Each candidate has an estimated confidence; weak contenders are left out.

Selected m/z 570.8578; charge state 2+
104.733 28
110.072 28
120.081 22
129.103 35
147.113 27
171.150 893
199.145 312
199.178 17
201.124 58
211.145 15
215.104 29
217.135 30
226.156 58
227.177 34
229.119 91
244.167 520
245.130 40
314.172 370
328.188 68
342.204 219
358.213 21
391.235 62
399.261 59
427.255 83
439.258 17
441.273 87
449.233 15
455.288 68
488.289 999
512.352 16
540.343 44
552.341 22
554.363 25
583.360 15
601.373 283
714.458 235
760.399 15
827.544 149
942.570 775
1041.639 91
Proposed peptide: VVDLLIPFPK
Reliability: 0.99
Mods: none
Precursor error: +4.9 ppm
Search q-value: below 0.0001
Species: Nitratidesulfovibrio vulgaris
Fragment assignments: 120.08: immonium F | 129.10: y1-H2O | 147.11: y1 | 171.15: a2 | 199.15: b2 | 201.12: int. DL-CO | 211.15: int. IP | 215.10: int. VD | 217.14: int. PF-CO | 226.16: y2-H2O | 227.18: int. LL | 229.12: int. DL | 244.17: y2 | 245.13: int. PF | 314.17: b3 | 328.19: int. VDL | 342.20: int. DLL | 358.21: int. IPF | 391.24: y3 | 399.26: a4 | 427.26: b4 | 441.27: int. VDLL | 455.29: int. DLLI | 488.29: y4 | 540.34: b5 | 601.37: y5 | 714.46: y6 | 827.54: y7 | 942.57: y8 | 1041.64: y9

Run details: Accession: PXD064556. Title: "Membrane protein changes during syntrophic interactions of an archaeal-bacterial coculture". Species listed for the study: Nitratidesulfovibrio vulgaris str. Hildenborough and Methanococcus maripaludis S2. Experimental condition: material: whole cells; medium: CCMA medium, anaerobic, 37 °C; time: stationary phase. Proteins were subjected to digestion with trypsin. Mass spectrometer: Orbitrap Exploris 480. Fragmentation method: HCD.